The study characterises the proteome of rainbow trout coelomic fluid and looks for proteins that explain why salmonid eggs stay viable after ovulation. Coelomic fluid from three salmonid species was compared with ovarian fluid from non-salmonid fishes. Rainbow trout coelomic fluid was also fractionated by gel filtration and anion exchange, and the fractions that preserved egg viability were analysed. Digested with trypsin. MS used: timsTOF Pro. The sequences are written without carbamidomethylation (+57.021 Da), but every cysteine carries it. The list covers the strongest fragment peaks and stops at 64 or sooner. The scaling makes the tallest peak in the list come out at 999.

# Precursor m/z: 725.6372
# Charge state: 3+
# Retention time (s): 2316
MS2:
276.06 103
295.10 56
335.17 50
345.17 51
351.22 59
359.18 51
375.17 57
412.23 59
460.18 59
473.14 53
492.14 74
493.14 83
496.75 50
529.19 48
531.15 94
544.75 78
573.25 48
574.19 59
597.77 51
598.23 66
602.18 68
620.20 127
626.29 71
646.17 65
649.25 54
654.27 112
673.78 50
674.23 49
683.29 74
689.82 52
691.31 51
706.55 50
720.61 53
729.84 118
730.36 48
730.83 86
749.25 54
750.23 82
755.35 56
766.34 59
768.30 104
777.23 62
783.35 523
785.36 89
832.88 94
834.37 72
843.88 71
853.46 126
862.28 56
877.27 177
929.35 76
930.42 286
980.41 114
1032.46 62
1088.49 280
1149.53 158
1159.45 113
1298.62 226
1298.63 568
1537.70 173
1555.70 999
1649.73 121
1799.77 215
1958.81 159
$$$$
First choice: GASCDEPCPIGTFGPGCQHK
Confidence: probable
Alternatives: n/a
PTMs: only the fixed ones; Explained intensity: 56%; Bonds covered: 9 of 19; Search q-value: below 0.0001; Precursor neutral mass: 2173.890 Da; Order not shown by the fragments: G1-S3, D5-E6, P9-I10, G11-T12, G14-C17, Q18-K20
Explained peaks: [(1555.70, "y14"), (1298.63, "y12"), (783.35, "y7"), (930.42, "y8"), (1088.49, "y10"), (1799.77, "y16"), (877.27, "b8"), (1537.70, "y14-H2O"), (620.20, "b6"), (729.84, "y13 2+"), (980.41, "y17 2+"), (276.06, "internal CD"), (544.75, "y10 2+"), (492.14, "internal SCDE"), (834.37, "y15-NH3 2+"), (626.29, "internal PCPIGT"), (602.18, "b6-H2O"), (412.23, "y3"), (766.34, "y7-NH3"), (473.14, "b5-H2O")]